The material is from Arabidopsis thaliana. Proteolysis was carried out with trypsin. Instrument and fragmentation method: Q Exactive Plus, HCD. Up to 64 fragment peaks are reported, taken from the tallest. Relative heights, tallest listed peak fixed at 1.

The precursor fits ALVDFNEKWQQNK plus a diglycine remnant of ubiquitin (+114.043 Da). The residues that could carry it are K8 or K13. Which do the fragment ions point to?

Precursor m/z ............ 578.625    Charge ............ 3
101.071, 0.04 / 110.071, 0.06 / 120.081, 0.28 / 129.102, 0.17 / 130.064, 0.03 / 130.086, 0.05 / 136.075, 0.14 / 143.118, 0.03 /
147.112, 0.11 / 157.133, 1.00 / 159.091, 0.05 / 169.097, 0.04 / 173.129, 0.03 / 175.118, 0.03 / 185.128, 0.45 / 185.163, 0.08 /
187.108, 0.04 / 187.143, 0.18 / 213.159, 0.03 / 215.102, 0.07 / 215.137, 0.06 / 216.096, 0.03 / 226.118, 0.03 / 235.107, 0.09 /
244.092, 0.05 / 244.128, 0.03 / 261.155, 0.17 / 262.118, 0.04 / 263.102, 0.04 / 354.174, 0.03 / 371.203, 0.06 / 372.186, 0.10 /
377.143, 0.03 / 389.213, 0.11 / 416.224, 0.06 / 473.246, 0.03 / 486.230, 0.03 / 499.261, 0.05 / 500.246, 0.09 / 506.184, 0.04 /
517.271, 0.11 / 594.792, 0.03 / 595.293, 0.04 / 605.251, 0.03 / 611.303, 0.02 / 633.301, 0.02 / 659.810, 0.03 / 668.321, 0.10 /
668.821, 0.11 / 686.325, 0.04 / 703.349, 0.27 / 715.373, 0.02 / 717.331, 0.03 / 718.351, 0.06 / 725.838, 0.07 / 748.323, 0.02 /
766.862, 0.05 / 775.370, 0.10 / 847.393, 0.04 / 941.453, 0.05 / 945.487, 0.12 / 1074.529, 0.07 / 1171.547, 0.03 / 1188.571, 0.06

The modification lies on K8, hence ALVDFNEK(+114.04)WQQNK. K8, not K13, is consistent with y1 at 147.112, y3 at 389.213 and y5 at 703.349.

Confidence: 99%
Marked peaks:
m/z 147.112: y1
m/z 261.155: y2
m/z 389.213: y3
m/z 517.271: y4
m/z 703.349: y5
m/z 945.487: y6
m/z 473.246: y6^2
m/z 1074.529: y7
m/z 1188.571: y8
m/z 594.792: y8^2
m/z 668.321: y9^2
m/z 725.838: y10^2
m/z 775.370: y11^2
m/z 185.128: b2
m/z 129.102: y1-H2O
m/z 130.086: y1-NH3
m/z 244.128: y2-NH3
m/z 371.203: y3-H2O
m/z 372.186: y3-NH3
m/z 499.261: y4-H2O
m/z 500.246: y4-NH3
m/z 686.325: y5-NH3
m/z 1171.547: y8-NH3
m/z 659.810: y9-NH3^2
m/z 766.862: y11-NH3^2
m/z 157.133: a2
m/z 185.163: LV-CO internal
m/z 187.108: VD-CO internal
m/z 213.159: LV internal
m/z 215.102: VD internal
m/z 216.096: NE-CO internal
m/z 235.107: DF-CO internal
m/z 244.092: NE internal
m/z 262.118: FN internal
m/z 263.102: DF internal
m/z 377.143: DFN internal
m/z 486.230: NEK(+114.04) internal
m/z 506.184: DFNE internal
m/z 633.301: FNEK(+114.04) internal
m/z 101.071: Q immonium
m/z 120.081: F immonium
m/z 159.091: W immonium
m/z 595.293: y8^2+i
m/z 668.821: y9^2+i